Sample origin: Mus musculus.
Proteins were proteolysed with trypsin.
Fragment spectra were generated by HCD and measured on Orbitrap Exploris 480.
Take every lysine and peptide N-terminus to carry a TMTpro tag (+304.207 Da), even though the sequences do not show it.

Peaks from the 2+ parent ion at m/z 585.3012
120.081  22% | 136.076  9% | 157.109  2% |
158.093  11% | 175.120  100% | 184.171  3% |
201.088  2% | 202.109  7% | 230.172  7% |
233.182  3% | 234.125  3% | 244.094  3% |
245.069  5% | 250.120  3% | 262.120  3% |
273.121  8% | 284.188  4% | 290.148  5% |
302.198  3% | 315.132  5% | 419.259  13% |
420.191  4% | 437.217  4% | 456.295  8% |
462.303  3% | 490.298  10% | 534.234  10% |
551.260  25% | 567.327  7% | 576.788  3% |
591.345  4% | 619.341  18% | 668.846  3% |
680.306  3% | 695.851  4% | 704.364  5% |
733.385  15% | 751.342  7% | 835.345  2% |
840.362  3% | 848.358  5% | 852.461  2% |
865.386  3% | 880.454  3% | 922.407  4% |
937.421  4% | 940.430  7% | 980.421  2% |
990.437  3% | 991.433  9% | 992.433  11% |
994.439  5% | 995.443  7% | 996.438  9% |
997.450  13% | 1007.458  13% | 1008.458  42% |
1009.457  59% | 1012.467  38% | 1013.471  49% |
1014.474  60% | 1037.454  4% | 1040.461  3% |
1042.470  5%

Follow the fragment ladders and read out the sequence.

Precursor m/z 585.3012, charge 2+, neutral mass 1168.588 Da.

From the C-terminus, the y series, with water plus one proton (19.018) as its origin:
y1 175.120: +156.102 = R
y2 290.148: +115.028 = D
y3 437.217: +147.069 = F
y4 551.260: +114.043 = N
y5 680.306: +129.046 = E
y6 751.342: +71.036 = A
Step from the last y ion to MH+: 418.25 = N with the terminal +304.21

From the N-terminus, the b series, with one proton (1.007) as its origin:
b1 419.259: +418.252 = N with the terminal +304.21
b2 490.298: +71.039 = A
b3 619.341: +129.043 = E
b4 733.385: +114.044 = N
b5 880.454: +147.069 = F
End of the b ladder to MH+ - H2O: 271.13 = maybe D + R; order not shown

With a calculated mass of 1168.580 Da, NAENFDR is the matched peptide.

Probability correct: 99%
Peak assignments: 175.120 (y1), 290.148 (y2), 437.217 (y3), 551.260 (y4), 680.306 (y5), 751.342 (y6), 419.259 (b1), 490.298 (b2), 619.341 (b3), 733.385 (b4), 880.454 (b5), 157.109 (y1-H2O), 158.093 (y1-NH3), 273.121 (y2-NH3), 420.191 (y3-NH3), 534.234 (y4-NH3), 462.303 (a2), 591.345 (a3), 852.461 (a5), 576.788 (precursor-NH3++), 315.132 (internal AEN), 120.081 (imm(F))